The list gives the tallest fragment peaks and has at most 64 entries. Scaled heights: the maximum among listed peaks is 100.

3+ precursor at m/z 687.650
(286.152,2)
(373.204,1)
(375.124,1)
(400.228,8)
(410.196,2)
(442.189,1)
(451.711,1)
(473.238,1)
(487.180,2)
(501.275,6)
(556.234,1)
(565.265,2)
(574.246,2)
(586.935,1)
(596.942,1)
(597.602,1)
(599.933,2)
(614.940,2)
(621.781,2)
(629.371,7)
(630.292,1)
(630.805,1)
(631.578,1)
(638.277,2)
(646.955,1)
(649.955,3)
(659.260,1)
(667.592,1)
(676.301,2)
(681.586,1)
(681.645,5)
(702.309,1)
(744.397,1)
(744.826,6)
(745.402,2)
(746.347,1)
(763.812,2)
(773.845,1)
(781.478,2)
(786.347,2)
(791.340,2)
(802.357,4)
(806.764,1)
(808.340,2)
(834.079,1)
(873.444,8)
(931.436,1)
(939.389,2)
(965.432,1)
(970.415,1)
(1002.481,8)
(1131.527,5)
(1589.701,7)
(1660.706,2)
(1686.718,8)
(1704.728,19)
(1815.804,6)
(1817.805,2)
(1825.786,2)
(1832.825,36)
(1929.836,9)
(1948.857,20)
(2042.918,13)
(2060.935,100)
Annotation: {"precursor": 2060.935, "y_15": 1832.825, "y_14": 1704.728, "y_16-H2O": 1929.836, "y_8": 1002.481, "y_7": 873.444, "y_3": 400.228, "y_14-H2O": 1686.718, "y_13": 1589.701, "y_5": 629.371, "y_15-NH3": 1815.804, "y_4": 501.275, "y_12++": 744.826, "precursor-H2O+++": 681.645, "y_9": 1131.527, "b_7": 802.357, "y_16+++": 649.955, "y_10-NH3++": 621.781, "y_13-H2O++": 786.347, "internal NDQE": 487.180, "y_2-NH3": 286.152, "y_6": 744.397, "y_16-H2O++": 965.432, "y_10++": 630.292}
Peptide matches:
* LDKDTNDQEEEDKTPQR (99%)
PTMs: none
Molecular formula: C82H133N25O37
Backbone bonds with an ion: 13 of 16
Order not fixed by the main ion series: N6-D7, P15-R17

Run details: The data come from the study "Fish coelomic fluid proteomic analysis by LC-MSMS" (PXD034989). Digested with trypsin. Instrument used: timsTOF Pro.